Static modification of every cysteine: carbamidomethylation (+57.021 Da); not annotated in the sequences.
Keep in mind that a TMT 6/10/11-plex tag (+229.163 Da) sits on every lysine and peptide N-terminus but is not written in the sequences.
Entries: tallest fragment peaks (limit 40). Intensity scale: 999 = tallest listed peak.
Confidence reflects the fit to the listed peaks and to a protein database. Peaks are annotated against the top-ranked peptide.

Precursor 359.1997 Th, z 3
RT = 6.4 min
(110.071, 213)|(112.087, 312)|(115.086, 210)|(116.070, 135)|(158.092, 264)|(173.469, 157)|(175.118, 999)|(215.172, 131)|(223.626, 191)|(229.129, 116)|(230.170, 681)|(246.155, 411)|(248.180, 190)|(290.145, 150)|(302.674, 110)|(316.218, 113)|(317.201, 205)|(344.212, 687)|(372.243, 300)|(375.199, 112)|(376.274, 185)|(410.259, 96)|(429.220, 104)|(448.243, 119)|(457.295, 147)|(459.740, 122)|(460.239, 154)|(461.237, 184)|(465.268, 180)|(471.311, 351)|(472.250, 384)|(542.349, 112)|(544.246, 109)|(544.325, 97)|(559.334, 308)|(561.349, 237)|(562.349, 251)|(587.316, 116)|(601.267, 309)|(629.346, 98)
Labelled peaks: 175.118 y1; 246.155 y2; 375.199 y3; 472.250 y4; 317.201 b1; 448.243 b2; 302.674 b3(2+); 158.092 y1-NH3; 229.129 y2-NH3; 587.316 b3-NH3; 112.087 imm. R-NH3; 230.170 tag ion
Peptide call: SMRPEAR (99%)
Modified residues: only the fixed ones | Formula: C41[13C]4H79N14[15N]O13S | Monoisotopic mass: 1074.5807 Da | Mass error: -3.2 ppm | Matched intensity: 41% | Backbone bonds with an ion: 6 of 6 | From protein: 60S ribosomal protein L24-like protein (CTHT_0014380, G0S1P9) | Residues: 139-145 | Protein's organism: Chaetomium thermophilum | Neutral mass: 1074.577 Da

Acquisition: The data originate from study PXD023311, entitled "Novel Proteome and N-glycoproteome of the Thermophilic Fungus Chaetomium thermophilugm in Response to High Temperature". Biological source: Thermochaetoides thermophila. Experimental condition: strain: CGMCC 3.17990; material: mycelium; medium: CCM medium; time: 3 days growth; temperature: 30, 50 and 55 °C mixed in one TMT set; fraction: 10. Proteins were subjected to digestion with trypsin. The peptide ions were fragmented by HCD; the mass spectrometer was Q Exactive Plus.